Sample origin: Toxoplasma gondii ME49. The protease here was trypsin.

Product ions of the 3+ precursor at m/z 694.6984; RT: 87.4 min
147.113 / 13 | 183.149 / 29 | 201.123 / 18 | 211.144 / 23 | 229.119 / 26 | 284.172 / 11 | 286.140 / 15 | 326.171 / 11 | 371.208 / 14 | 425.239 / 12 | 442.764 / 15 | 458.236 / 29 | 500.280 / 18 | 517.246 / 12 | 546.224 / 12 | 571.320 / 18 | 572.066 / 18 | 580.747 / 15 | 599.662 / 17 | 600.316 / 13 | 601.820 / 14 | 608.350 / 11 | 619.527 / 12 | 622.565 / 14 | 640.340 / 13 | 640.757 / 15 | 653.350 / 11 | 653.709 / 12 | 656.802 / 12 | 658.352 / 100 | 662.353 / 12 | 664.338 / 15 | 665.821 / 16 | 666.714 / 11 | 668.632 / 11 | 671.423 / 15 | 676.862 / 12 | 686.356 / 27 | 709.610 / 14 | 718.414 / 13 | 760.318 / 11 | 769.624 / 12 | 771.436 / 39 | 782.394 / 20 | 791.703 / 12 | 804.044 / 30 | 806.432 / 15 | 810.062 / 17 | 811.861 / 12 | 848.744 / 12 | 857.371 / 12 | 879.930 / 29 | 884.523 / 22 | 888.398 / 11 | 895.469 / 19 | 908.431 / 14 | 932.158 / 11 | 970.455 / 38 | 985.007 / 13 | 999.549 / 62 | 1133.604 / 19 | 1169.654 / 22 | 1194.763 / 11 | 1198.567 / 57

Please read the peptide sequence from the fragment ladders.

The 3+ precursor at m/z 694.6984 corresponds to a neutral mass of 2081.073 Da.

y series, C-terminal end first, starting from the mass of water plus a proton (19.018):
y1 147.113: +128.095 = K
y2 284.172: +137.059 = H
y3 371.208: +87.036 = S
y4 458.236: +87.028 = S
y5 571.320: +113.084 = L/I
y6 658.352: +87.032 = S
y7 771.436: +113.084 = L/I
y8 884.523: +113.087 = L/I
y9 999.549: +115.026 = D
y11 1169.654: +170.105 = tentatively A + V, or G + L/I, order unknown
Spacing between the final y ion and MH+: 912.43 = a gap of unknown composition

b ladder from the N-terminus, baseline proton = 1.007:
b2 211.144: +210.137 = tentatively L/I + P, order unknown
b? 653.350: +442.206 = a gap of unknown composition
b? 782.394: +129.044 = E
b? 970.455: +188.061 = tentatively G + M, or S + T, order unknown
b? 1198.567: +228.112 = tentatively D + L/I, or E + V, or M + P, order unknown

b 782.394 plus y 1169.654 differs from the neutral mass plus two protons by 131.04 = M
b 970.455 plus y 1169.654 differs from the neutral mass plus two protons by 57.02 = G
b 970.455 plus y 999.549 differs from the neutral mass plus two protons by 113.08 = L/I

Together the steps give <gap 210.137><gap 442.206>EMGLDLLSLSSHK, with each open stretch written as its mass. L = Leu or Ile.

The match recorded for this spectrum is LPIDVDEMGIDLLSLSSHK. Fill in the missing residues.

210.137: LP, 210.137 by calculation
442.206: IDVD, 442.206 by calculation
Peptide mass: 2081.071 Da (calculated).

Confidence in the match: very strong, 99%
Labelled peaks:
147.113,y1
183.149,a2
201.123,int. LS
211.144,b2
229.119,int. ID
284.172,y2
286.140,int. GID
326.171,int. PID
371.208,y3
425.239,int. PIDV
442.764,y8^2
458.236,y4
500.280,y9^2
571.320,y5
640.340,y6-18
653.350,b6
658.352,y6
771.436,y7
782.394,b7
879.930,y16^2
884.523,y8
970.455,b9
985.007,y18^2
999.549,y9
1169.654,y11
1198.567,b11